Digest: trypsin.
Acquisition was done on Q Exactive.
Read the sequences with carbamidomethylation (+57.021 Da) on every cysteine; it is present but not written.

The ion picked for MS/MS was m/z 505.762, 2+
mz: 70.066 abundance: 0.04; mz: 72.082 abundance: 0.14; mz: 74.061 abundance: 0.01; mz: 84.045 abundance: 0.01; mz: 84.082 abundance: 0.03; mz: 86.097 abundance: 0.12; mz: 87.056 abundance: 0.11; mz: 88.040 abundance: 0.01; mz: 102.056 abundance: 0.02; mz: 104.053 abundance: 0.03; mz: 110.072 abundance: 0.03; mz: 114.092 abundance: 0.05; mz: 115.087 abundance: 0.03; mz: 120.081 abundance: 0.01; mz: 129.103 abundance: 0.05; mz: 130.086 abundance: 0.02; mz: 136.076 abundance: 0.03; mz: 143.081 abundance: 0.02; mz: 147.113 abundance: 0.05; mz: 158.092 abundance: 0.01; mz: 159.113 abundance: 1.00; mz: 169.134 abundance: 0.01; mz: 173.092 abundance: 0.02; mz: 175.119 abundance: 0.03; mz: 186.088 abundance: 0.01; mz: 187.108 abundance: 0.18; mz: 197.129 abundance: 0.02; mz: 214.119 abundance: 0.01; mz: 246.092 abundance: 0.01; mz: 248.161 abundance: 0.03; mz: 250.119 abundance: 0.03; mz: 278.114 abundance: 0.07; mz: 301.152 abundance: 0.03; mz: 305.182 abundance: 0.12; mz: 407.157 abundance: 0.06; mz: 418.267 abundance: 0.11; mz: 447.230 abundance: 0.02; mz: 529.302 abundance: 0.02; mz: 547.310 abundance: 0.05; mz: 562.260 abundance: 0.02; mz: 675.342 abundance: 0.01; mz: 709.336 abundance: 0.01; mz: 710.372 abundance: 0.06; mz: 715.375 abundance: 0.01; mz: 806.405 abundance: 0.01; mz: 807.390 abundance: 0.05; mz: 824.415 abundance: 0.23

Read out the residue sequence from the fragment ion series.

A neutral mass of 1009.509 Da follows from the precursor at m/z 505.762 with charge 2+.

From a start of water plus a proton (19.018), the y ions read from the C-terminal end:
y1 147.113: +128.095 = K
y2 248.161: +101.048 = T
y3 305.182: +57.021 = G
y4 418.267: +113.085 = L/I
y5 547.310: +129.043 = E
y6 710.372: +163.062 = Y
y7 824.415: +114.043 = N
Taking the last y ion from MH+ leaves 186.10 = a gap that could be S + V

b ions, from the N-terminus, starting at a proton (1.007):
b2 187.108: +186.101 = a gap that could be S + V
b3 301.152: +114.044 = N

From these steps alone: {186.101}NYELGTK. Mass does not tell L from I, so L stands for either.

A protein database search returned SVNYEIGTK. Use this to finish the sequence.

- SV: calculated 186.100, observed 186.101
Its calculated mass is 1009.508 Da, and the precursor gives 1009.509.

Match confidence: 0.99
Peaks accounted for: imm(V) 72.082, imm(T) 74.061, imm(E-H2O) 84.045, imm(K-NH3) 84.082, imm(L/I) 86.097, imm(N) 87.056, imm(E) 102.056, y1-H2O 129.103, y1-NH3 130.086, imm(Y) 136.076, y1 147.113, a2 159.113, b2 187.108, int(VN) 214.119, y2 248.161, int(NY-CO) 250.119, int(NY) 278.114, b3 301.152, y3 305.182, int(NYE) 407.157, y4 418.267, y5-H2O 529.302, y5 547.310, y6 710.372, y7-H2O 806.405, y7-NH3 807.390, y7 824.415